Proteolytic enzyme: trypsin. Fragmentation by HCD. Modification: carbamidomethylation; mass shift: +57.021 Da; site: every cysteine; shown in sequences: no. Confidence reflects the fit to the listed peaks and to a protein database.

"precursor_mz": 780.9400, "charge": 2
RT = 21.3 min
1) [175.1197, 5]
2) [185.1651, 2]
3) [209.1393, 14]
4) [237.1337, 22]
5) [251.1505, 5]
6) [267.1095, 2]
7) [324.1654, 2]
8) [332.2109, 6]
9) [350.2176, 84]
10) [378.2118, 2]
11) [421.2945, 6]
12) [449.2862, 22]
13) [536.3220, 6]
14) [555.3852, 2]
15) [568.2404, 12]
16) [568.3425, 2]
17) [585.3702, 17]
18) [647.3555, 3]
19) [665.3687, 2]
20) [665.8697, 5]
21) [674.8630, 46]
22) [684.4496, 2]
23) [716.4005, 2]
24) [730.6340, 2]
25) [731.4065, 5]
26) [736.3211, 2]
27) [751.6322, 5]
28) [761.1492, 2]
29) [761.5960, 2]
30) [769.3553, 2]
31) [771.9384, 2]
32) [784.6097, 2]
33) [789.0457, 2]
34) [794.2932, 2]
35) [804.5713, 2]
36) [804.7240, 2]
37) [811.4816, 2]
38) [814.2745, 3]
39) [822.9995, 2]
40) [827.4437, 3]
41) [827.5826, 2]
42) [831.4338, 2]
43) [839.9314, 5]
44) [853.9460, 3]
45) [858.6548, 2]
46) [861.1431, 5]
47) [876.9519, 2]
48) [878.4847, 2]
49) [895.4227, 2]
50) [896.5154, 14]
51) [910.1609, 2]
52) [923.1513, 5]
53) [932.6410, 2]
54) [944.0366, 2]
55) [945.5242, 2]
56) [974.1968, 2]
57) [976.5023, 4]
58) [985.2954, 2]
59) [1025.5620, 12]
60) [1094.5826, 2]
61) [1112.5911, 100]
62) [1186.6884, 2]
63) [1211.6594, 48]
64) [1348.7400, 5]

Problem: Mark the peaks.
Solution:
- y1, 175.1197
- y5, 585.3702
- y8, 896.5154
- y9, 1025.5620
- y10, 1112.5911
- y11, 1211.6594
- y12++, 674.8630
- y13++, 731.4065
- b3, 350.2176
- b4, 449.2862
- b5, 536.3220
- b6, 665.3687
- b9, 976.5023
- y5-NH3, 568.3425
- y10-H2O, 1094.5826
- b3-H2O, 332.2109
- b6-H2O, 647.3555
- a2, 185.1651
- a4, 421.2945
- precursor-H2O++, 771.9384
- int HV-CO, 209.1393
- int HV, 237.1337
- int LH, 251.1505
- int HVS, 324.1654

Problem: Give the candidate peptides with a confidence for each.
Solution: VLHVSEN(deam)PVPLTVR (confidence 99%)

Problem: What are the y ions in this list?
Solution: y1, y5, y8, y9, y10, y11, y12 and y13.

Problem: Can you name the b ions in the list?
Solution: b3, b4, b5, b6 and b9.

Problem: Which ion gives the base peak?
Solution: m/z 1112.5911 is labelled y10, which refers to the last 10 residues (SENPVPLTVR), charge 1+.